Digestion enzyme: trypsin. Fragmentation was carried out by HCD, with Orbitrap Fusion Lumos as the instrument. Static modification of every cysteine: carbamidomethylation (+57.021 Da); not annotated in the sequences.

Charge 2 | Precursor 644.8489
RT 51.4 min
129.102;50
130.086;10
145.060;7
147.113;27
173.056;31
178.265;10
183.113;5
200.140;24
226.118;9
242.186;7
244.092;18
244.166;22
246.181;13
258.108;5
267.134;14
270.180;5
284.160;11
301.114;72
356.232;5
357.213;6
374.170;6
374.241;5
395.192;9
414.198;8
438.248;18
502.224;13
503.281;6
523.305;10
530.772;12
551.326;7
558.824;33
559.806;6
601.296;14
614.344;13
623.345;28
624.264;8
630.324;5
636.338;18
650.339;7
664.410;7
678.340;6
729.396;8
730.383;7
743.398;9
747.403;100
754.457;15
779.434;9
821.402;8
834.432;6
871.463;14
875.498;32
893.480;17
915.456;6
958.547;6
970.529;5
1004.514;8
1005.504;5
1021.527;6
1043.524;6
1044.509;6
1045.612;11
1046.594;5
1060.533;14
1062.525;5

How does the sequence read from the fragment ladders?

At charge 2+, a precursor m/z of 644.8489 gives a neutral mass of 1287.683 Da.

Start at 19.018 (water plus a proton) and follow the y series from the C-terminus:
y1 147.113: +128.095 = K
y2 246.181: +99.068 = V
y3 374.241: +128.060 = Q
y4 503.281: +129.040 = E
y6 747.403: +244.122 = possibly F + P, or L/I + M
y7 875.498: +128.095 = K
y9 1045.612: +170.114 = possibly A + V, or G + L/I
What is left from the last y ion to MH+: 243.08 = possibly D + Q, or E + N

b series, N-terminal residue first, counted from a proton (1.007):
b ion 173.056: +172.049 = possibly D + G
b ion 244.092: +71.036 = A
b ion 301.114: +57.022 = G
b ion 414.198: +113.084 = L/I
b ion 915.456: +501.258 = a gap, not read here
b ion 1043.524: +128.068 = Q
Gap from the last b ion to MH+ - H2O: 227.16 = possibly A + R, or K + V

Sequence with mass gaps: <gap 172.049>AGLK<gap 244.122>EQVK. Leu and Ile weigh the same, so both are written L.

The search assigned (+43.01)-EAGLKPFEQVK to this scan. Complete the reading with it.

172.049 = (+43.01)-E (calculated 172.048)
244.122 = PF (calculated 244.121)
The whole peptide comes to 1287.682 Da, against 1287.683 measured.

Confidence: fairly confident, 90%
Peaks accounted for: y6 747.403 | b3 301.114 | y1-18 129.102 | y10^2+ 558.824 | y7 875.498 | b1 173.056 | y1 147.113 | y7^2+ 438.248 | p-17^2+ 636.338 | b2 244.092 | internal PFEQV 601.296 | y2 246.181 | y9 1045.612 | y1-17 130.086 | y9^2+ 523.305 | y6-18 729.396 | b4 414.198 | a1 145.060 | y6-17 730.383 | internal LK 242.186 | b9 1043.524 | internal PFE 374.170 | y3-17 357.213 | y4 503.281 | b8 915.456 | internal EQ 258.108 | y3 374.241